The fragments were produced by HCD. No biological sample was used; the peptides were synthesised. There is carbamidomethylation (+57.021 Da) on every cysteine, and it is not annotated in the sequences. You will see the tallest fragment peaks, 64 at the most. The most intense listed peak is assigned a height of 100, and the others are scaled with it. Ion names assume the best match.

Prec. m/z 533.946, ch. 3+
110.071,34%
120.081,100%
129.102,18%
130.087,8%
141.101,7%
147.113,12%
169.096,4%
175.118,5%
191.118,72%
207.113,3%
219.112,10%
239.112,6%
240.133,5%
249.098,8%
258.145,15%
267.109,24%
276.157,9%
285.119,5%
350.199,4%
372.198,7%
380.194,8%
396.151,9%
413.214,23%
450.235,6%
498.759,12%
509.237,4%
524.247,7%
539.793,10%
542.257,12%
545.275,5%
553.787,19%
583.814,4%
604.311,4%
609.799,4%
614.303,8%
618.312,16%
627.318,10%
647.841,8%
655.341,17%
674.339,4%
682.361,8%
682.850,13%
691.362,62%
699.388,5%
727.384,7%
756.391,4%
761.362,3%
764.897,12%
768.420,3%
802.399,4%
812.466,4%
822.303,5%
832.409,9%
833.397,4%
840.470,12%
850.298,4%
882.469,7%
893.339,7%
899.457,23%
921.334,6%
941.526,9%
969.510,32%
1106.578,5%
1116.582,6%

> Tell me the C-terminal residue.
The residue is lysine (K).

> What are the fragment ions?
imm H 110.071, imm F 120.081, y1-H2O 129.102, y1-NH3 130.087, y1 147.113, a2 191.118, y3++ 207.113, b2 219.112, internal-EH-CO 239.112, internal-EH-H2O 249.098, y2-H2O 258.145, internal-EH 267.109, y2 276.157, internal-SQR 372.198, internal-LEH 380.194, internal-EHE 396.151, y3 413.214, internal-LEHE 509.237, y4-H2O 524.247, y4 542.257, y9++ 583.814, y10++ 647.841, y5 655.341, y11-H2O++ 682.361, y11-NH3++ 682.850, y11++ 691.362, y12-NH3++ 756.391, y12++ 764.897, y6 768.420, b7 832.409, y7 882.469

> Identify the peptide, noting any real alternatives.
AFSQRQNLLEHEK
Match probability: 99%
Also possible: nothing close

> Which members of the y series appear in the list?
y1, y2, y3, y4, y5, y6, y7, y9, y10, y11 and y12.

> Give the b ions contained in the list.
b2 and b7.

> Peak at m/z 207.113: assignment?
Assignment for m/z 207.113: y3++, i.e. the last 3 residues (HEK), charge 2+.

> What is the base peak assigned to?
Assignment for m/z 120.081: imm F, i.e. the immonium ion of phenylalanine.